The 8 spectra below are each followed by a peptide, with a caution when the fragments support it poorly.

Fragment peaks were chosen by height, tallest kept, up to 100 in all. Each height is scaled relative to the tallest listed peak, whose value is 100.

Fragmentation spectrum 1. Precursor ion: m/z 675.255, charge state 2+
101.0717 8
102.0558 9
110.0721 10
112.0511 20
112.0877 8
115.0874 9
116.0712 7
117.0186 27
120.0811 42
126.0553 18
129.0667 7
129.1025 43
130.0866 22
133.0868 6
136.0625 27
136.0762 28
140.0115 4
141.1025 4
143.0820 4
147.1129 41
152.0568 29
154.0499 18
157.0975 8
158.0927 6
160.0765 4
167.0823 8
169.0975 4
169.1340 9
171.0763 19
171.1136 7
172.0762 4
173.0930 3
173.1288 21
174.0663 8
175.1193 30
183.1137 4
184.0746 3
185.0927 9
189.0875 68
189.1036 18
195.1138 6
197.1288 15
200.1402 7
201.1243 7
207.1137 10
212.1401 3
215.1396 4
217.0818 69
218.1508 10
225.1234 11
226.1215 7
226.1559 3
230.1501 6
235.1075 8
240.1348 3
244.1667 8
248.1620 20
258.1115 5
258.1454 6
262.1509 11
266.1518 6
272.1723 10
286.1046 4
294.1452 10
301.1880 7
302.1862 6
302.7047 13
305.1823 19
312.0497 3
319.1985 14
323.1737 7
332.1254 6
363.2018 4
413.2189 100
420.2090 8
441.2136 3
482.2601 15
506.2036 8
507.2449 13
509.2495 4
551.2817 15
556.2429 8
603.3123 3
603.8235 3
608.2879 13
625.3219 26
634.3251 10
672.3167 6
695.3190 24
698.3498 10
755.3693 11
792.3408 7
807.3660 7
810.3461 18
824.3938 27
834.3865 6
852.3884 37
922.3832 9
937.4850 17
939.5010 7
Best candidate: SEIS[+79.9663]GFS[+79.9663]YATK
Match probability: 99%
PTMs: phosphorylation on S4 and phosphorylation on S7
Matched intensity: 31%
Annotated peaks: {"217.0818": "b2", "189.0875": "a2", "129.1025": "y1-H2O", "120.0811": "imm(F)", "147.1129": "y1", "136.0762": "imm(Y)", "130.0866": "y1-NH3", "248.1620": "y2", "551.2817": "y5-H3PO4", "482.2601": "y4", "319.1985": "y3", "755.3693": "y7-H3PO4", "698.3498": "y6-H3PO4", "102.0558": "imm(E)", "922.3832": "y8-H3PO4", "301.1880": "y3-H2O", "230.1501": "y2-H2O"}

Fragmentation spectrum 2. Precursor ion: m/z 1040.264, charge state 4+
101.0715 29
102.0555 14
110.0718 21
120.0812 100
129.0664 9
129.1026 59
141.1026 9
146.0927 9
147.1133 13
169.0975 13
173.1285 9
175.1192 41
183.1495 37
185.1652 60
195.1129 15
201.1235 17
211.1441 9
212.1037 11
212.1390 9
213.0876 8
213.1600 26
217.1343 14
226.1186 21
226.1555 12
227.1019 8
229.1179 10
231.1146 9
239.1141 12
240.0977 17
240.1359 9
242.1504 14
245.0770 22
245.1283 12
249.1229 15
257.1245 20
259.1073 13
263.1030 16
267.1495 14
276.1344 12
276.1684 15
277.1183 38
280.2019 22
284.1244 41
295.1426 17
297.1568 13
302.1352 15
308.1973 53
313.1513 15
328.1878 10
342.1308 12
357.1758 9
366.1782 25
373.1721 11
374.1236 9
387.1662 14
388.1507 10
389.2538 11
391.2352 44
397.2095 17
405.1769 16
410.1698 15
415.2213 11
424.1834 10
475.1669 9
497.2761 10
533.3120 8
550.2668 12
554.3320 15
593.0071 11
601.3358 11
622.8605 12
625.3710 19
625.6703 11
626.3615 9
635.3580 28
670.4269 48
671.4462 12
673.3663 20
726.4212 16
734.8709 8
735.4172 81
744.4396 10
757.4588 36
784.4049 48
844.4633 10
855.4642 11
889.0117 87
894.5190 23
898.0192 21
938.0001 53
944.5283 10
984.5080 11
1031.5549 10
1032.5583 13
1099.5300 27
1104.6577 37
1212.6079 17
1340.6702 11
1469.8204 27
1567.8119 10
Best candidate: KPNTLATEEDLQQFEFFDEPPIPQAS[+79.9663]PIHSPALLTR via the M+1 peak
Match probability: 99%
PTMs: phosphorylation on S26
Matched intensity: 72%
Annotated peaks: {"120.0812": "imm(F)", "889.0117": "y17-H3PO4++", "735.4172": "y14-H3PO4++", "938.0001": "y17++", "308.1973": "internal PPI", "784.4049": "y14++", "670.4269": "y6", "284.1244": "internal ATE-H2O", "175.1192": "y1", "277.1183": "internal FE", "1104.6577": "y10", "183.1495": "internal PI-CO", "757.4588": "y7", "101.0715": "imm(Q)", "1099.5300": "b10", "1469.8204": "y14-H3PO4", "894.5190": "y8", "245.0770": "internal ED", "226.1186": "internal PQ", "110.0718": "imm(H)", "257.1245": "internal QQ", "625.3710": "b6", "1212.6079": "b11", "295.1426": "internal FF", "201.1235": "internal DL-CO", "263.1030": "internal FD", "405.1769": "internal QFE", "726.4212": "b7", "554.3320": "b5", "410.1698": "internal FFD", "276.1684": "y2", "195.1129": "internal PP", "249.1229": "internal FE-CO", "302.1352": "internal ATE", "313.1513": "internal PNT", "267.1495": "internal FF-CO", "242.1504": "internal LQ", "102.0555": "imm(E)", "387.1662": "internal QFE-H2O", "169.0975": "internal PA", "259.1073": "internal FE-H2O", "297.1568": "internal PQA", "342.1308": "internal DEP", "276.1344": "internal QF", "550.2668": "b10++", "226.1555": "b2", "622.8605": "y12-H3PO4++", "1340.6702": "b12", "625.6703": "y17+++", "855.4642": "b8", "212.1037": "internal PN", "984.5080": "b9", "389.2538": "y3", "415.2213": "internal LATE", "424.1834": "internal FEF", "497.2761": "internal PNTLA", "229.1179": "internal DL", "1567.8119": "y14", "141.1026": "internal PA-CO", "211.1441": "internal PI", "475.1669": "internal TEED", "357.1758": "internal DLQ", "374.1236": "internal EED", "734.8709": "b13++", "533.3120": "internal PPIPQ", "227.1019": "internal EP"}

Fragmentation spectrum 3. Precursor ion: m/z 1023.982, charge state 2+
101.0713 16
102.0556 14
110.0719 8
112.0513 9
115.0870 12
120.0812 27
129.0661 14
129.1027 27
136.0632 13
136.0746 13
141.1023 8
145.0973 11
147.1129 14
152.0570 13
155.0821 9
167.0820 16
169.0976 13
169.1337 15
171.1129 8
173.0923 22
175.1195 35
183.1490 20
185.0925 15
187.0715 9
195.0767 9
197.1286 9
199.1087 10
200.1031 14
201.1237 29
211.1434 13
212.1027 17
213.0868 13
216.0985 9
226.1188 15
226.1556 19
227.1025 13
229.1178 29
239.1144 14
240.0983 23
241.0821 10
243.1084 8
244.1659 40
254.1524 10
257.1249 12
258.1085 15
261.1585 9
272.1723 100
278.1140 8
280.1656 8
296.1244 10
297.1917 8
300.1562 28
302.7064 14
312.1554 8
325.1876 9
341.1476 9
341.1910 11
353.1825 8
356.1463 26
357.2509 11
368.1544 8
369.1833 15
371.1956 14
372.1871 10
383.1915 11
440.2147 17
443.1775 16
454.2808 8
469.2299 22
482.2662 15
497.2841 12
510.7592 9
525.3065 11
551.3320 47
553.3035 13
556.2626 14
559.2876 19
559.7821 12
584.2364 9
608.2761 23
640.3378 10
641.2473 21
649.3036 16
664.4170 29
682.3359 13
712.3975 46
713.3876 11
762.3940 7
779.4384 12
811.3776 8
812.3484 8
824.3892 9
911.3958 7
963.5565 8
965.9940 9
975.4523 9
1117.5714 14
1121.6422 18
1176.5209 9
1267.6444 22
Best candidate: DLAAS[+79.9663]IEPSEEIPEELPK
Match probability: 98%
PTMs: phosphorylation on S5
Matched intensity: 19%
Annotated peaks: {"244.1659": "y2", "201.1237": "a2", "229.1178": "b2", "300.1562": "b3", "129.1027": "y1-H2O", "1267.6444": "y11", "226.1556": "y2-H2O", "440.2147": "b5-H3PO4", "102.0556": "imm(E)", "147.1129": "y1", "371.1956": "b4", "553.3035": "b6-H3PO4", "682.3359": "b7-H3PO4", "357.2509": "y3", "353.1825": "b4-H2O"}

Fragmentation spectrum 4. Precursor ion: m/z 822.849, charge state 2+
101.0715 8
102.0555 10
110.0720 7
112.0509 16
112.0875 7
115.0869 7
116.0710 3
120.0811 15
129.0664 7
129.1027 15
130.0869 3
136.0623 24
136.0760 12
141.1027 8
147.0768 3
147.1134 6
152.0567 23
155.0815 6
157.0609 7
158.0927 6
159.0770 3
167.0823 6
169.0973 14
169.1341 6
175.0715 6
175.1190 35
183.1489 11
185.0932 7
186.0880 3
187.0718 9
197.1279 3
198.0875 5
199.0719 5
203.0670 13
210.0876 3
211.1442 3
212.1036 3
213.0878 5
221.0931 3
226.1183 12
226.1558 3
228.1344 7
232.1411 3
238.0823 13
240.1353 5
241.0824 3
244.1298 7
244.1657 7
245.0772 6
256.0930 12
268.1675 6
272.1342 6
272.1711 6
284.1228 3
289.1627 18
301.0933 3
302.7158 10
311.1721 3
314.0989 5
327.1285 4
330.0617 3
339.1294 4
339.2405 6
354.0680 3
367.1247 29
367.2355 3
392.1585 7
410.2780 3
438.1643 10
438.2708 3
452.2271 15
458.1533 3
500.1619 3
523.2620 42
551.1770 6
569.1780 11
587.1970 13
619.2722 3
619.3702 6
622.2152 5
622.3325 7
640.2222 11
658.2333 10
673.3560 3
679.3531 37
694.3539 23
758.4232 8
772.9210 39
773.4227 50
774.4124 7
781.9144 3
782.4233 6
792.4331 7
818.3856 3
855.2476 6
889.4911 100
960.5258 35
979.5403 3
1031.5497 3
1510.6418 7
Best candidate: SDES[+79.9663]GEAPIGVAYGGR
Match probability: 95%
PTMs: phosphorylation on S4
Matched intensity: 40%
Annotated peaks: {"889.4911": "y9", "523.2620": "y5", "679.3531": "y7", "960.5258": "y10", "175.1190": "y1", "289.1627": "y3", "452.2271": "y4", "203.0670": "b2", "587.1970": "b6-H3PO4", "136.0760": "imm(Y)", "658.2333": "b7-H3PO4", "102.0555": "imm(E)", "112.0875": "imm(R-NH3)", "792.4331": "y8", "622.3325": "y6", "228.1344": "internal GVA", "158.0927": "y1-NH3", "175.0715": "a2", "268.1675": "internal PIG", "272.1342": "y3-NH3", "314.0989": "b3-H2O", "458.1533": "b5-H3PO4", "232.1411": "y2", "438.2708": "internal PIGVA", "367.2355": "internal PIGV", "354.0680": "internal ES[+79.9663]G"}

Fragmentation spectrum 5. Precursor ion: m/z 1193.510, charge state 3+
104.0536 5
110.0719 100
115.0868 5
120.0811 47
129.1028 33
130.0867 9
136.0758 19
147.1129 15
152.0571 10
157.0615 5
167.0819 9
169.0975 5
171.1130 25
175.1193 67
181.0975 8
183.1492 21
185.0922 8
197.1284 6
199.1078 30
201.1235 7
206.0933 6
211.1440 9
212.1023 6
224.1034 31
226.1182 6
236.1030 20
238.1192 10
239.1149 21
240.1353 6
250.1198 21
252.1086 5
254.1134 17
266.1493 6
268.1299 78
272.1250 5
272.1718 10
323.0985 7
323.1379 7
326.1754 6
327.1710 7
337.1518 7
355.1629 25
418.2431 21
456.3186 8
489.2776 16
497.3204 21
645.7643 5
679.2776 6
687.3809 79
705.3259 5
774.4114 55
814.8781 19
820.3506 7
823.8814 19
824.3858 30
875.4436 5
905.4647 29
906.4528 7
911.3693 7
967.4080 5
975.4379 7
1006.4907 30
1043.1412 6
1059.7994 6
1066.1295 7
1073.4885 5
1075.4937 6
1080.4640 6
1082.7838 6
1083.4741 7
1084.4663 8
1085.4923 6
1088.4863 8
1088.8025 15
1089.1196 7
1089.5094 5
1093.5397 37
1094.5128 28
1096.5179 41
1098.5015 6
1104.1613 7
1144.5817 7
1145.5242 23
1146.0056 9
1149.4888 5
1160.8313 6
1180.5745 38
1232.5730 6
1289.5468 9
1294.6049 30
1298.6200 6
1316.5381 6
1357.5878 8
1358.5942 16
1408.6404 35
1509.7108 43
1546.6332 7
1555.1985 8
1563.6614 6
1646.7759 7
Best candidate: no confident match

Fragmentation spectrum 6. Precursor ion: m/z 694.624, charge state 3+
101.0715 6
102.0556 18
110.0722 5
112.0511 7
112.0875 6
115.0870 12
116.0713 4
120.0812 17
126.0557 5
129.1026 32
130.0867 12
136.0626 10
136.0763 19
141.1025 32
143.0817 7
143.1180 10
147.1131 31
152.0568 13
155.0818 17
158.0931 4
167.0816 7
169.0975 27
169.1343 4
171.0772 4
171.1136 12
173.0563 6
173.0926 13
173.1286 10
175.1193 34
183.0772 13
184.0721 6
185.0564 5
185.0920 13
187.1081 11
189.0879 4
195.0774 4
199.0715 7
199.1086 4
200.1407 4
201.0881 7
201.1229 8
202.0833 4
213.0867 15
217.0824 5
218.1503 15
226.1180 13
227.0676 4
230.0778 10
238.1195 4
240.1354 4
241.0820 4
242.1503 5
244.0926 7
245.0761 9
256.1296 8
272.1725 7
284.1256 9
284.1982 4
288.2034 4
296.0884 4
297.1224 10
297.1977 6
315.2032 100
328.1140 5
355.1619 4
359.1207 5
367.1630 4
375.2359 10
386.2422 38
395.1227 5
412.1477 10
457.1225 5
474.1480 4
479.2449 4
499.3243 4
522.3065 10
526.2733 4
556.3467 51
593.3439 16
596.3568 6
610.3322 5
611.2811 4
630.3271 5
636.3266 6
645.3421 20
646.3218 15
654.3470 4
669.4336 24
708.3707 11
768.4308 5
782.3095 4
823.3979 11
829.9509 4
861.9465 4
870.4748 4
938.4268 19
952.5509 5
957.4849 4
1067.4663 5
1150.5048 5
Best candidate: EANDEDNDEDS[+79.9663]VLGLAPAK
Match probability: 99%
PTMs: phosphorylation on S11
Matched intensity: 40%
Annotated peaks: {"315.2032": "y3", "556.3467": "y6", "386.2422": "y4", "129.1026": "y1-H2O", "147.1131": "y1", "669.4336": "y7", "102.0556": "a1", "218.1503": "y2", "183.0772": "b2-H2O", "173.0926": "a2", "130.0867": "y1-NH3", "297.1224": "b3-H2O", "412.1477": "b4-H2O", "201.1229": "y2-NH3", "201.0881": "b2", "297.1977": "y3-H2O", "359.1207": "internal NDE", "242.1503": "internal GLA", "952.5509": "y10-H3PO4", "240.1354": "internal APA", "499.3243": "y5", "474.1480": "internal NDED", "200.1407": "y2-H2O", "284.1982": "internal LGL"}

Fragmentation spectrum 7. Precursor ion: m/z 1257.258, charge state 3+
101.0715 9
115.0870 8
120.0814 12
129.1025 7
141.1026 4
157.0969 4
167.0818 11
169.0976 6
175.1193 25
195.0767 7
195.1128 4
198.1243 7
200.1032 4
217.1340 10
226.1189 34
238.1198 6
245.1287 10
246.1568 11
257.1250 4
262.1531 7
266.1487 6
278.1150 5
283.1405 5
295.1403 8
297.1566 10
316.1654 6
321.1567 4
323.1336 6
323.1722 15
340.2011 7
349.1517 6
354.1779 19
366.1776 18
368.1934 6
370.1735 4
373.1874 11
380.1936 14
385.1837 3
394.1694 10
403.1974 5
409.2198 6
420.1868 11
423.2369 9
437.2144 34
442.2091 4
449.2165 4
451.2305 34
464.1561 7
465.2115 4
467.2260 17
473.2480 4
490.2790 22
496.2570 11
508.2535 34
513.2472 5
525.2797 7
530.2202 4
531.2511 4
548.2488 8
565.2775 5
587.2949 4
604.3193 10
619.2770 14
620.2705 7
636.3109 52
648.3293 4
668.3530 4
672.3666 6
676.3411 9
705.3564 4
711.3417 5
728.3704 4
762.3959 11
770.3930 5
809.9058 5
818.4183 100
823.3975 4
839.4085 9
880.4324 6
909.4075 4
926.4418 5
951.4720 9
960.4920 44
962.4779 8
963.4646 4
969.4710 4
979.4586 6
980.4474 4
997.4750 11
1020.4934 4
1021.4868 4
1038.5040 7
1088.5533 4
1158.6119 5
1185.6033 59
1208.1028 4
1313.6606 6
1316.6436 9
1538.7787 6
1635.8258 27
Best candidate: no peptide assigned

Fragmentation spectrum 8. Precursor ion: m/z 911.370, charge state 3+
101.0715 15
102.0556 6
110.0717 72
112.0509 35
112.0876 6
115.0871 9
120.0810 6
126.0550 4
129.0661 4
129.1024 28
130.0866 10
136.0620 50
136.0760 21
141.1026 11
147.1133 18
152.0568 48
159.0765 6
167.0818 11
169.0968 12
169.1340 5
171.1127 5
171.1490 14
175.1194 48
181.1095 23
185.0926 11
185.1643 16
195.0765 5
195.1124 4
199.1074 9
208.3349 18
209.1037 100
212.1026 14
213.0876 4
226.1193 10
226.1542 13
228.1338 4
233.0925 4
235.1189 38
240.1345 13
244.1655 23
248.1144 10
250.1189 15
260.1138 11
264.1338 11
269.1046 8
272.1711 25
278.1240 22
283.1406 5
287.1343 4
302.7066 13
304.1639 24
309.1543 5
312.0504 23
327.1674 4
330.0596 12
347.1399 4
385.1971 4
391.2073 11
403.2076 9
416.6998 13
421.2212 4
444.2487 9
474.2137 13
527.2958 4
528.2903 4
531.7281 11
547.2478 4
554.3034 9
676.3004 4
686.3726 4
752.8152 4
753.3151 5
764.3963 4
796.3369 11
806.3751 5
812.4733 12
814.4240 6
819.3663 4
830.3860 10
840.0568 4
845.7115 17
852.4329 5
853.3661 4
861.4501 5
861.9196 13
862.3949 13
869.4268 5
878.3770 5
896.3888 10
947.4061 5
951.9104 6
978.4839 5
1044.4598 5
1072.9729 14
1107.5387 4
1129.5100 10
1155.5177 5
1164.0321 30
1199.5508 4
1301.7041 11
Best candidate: no confident match

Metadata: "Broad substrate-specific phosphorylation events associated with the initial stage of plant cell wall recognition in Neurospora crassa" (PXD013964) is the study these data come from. The material is from Neurospora crassa. Tandem mass spectra were obtained on Q Exactive.